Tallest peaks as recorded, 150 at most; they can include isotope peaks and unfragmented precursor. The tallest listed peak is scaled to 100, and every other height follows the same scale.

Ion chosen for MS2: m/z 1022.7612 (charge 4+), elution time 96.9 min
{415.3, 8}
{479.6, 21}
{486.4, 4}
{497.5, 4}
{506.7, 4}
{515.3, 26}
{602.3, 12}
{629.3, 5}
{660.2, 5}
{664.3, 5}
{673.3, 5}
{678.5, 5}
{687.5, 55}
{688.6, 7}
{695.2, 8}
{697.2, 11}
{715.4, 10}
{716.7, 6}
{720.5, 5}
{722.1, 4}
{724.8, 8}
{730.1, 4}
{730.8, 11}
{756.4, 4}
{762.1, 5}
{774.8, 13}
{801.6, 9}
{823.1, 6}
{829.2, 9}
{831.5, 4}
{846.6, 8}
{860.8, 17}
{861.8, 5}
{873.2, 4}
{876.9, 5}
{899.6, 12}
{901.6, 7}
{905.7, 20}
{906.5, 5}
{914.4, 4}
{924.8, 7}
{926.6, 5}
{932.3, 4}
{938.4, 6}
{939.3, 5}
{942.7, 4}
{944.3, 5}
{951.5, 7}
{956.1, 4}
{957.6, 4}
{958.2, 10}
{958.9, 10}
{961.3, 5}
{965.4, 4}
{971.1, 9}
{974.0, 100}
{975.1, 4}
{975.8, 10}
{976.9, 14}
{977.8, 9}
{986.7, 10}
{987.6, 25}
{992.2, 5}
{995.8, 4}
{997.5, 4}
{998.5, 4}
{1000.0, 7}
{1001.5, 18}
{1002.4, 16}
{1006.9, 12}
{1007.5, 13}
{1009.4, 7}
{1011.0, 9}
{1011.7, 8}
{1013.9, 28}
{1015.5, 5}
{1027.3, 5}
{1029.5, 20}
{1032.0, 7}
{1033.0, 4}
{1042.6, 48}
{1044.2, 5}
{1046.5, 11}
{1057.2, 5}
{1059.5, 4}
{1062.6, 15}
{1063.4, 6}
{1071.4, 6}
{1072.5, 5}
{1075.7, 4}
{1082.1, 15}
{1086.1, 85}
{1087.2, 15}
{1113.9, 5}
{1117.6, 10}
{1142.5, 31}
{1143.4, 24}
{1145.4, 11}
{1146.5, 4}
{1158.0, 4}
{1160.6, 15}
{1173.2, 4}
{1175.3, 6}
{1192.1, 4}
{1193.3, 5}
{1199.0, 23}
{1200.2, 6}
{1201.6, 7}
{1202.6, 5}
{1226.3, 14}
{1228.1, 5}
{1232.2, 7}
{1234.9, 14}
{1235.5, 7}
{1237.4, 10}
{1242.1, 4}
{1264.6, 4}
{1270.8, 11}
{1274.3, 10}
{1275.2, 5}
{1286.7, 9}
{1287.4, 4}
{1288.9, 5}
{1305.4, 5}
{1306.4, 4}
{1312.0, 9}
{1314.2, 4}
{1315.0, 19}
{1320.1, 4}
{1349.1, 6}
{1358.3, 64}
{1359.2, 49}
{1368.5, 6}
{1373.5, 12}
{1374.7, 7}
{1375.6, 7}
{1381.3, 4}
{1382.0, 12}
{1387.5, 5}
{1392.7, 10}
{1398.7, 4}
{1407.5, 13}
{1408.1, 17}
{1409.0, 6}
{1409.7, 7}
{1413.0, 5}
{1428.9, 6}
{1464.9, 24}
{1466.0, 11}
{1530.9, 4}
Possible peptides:
#1 [+229.1629]-AITSLNEAMNVSC[+57.0215]ALLSHPEGDRPIAC[+57.0215]TITTSWSR: high
Modified residues: a TMT 6/10/11-plex tag on the N-terminus, carbamidomethylation on C13 and carbamidomethylation on C27
Chemical formula: C170[13C]4H284N49[15N]O57S3
Share of listed intensity explained: 39%
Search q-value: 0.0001
From protein: Fanconi anemia core complex-associated protein 100 (Faap100, A2ACJ2)
Protein positions: 480-514
Species: Mus musculus
Precursor neutral mass: 4087.016 Da
Residues whose order the peaks leave open: A1-T3, N6-A8, P19-D22, P24-C27, T28-R35
Peak annotations: y17++ at 974.0, y19++ at 1086.1, y24++ at 1358.3, b11++ or a5 at 687.5, y18++ at 1042.6, y20++ at 1142.5, b3 at 515.3, y26++ at 1464.9, y21++ at 1199.0, b8 at 1029.5, y23++ at 1315.0, a8 at 1001.5, y25++ at 1408.1, b9 at 1160.6, b18-H2O++ at 1062.6, y26+++ at 976.9, y22++ at 1234.9, b4 at 602.3, b22++ at 1270.8, b5 at 715.4, y12 at 1392.7, y8 at 951.5

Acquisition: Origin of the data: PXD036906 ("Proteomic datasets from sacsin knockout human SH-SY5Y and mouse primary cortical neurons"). Sample source (organism): Mus musculus. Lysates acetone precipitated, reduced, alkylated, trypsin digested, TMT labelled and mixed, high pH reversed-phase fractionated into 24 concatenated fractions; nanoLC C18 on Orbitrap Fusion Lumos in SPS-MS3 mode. Digestion enzyme: trypsin. Acquired with CID fragmentation. Low-resolution MS/MS; allow 0.5 m/z on fragment masses.